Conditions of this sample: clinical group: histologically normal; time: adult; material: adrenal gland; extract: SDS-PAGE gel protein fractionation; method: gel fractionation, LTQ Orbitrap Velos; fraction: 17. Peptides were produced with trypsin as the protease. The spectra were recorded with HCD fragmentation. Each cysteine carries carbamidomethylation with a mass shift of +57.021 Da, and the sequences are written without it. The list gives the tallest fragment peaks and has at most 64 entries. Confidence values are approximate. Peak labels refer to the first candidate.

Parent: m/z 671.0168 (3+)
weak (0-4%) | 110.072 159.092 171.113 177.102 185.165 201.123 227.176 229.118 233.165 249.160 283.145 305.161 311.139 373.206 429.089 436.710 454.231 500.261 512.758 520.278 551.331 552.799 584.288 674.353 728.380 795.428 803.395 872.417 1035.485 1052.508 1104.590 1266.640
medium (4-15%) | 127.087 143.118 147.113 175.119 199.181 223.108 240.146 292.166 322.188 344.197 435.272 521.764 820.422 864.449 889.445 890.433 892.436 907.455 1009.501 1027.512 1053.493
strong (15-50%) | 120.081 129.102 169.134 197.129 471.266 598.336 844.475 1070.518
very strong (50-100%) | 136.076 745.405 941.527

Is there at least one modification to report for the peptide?
Yes. Modification(s): carbamylation on the N-terminus.

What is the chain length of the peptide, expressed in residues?
Number of residues: 15.

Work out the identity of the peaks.
- y1 +R, 175.12
- y2 +F, 322.19
- y3 +L, 435.27
- y4 +Y, 598.34
- y5 +F, 745.41
- y5++, 373.21
- y6 +V, 844.48
- y7 +P, 941.53
- y7++, 471.27
- y8 +Y, 1104.59
- y8++, 552.80
- b6, 820.42
- b7 +S, 907.46
- b7++, 454.23
- b8 +Y, 1070.52
- b9++ +P, 584.29
- b10 +V, 1266.64
- y2-NH3, 305.16
- y5-NH3, 728.38
- b5-NH3, 674.35
- b6-NH3, 803.40
- b7-H2O, 889.45
- b7-NH3, 890.43
- b8-H2O, 1052.51
- b8-NH3, 1053.49
- PV-CO internal, 169.13
- PV internal, 197.13
- LD-CO internal, 201.12
- LD internal, 229.12
- FY-CO internal, 283.15
- FY internal, 311.14
- PVF internal, 344.20
- imm F, 120.08
- imm Y, 136.08

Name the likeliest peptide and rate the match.
#1 (+43.01)-YKLDKESYPVFYLFR (85%)
#2 YKLDK(+43.01)ESYPVFYLFR (15%)

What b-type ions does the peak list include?
b6, b7, b8, b9 and b10.

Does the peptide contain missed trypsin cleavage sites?
No cut occurred after K2 and K5, so the count is 2.

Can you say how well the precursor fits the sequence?
From the calculated m/z, 671.0156, an error of +1.7 ppm follows.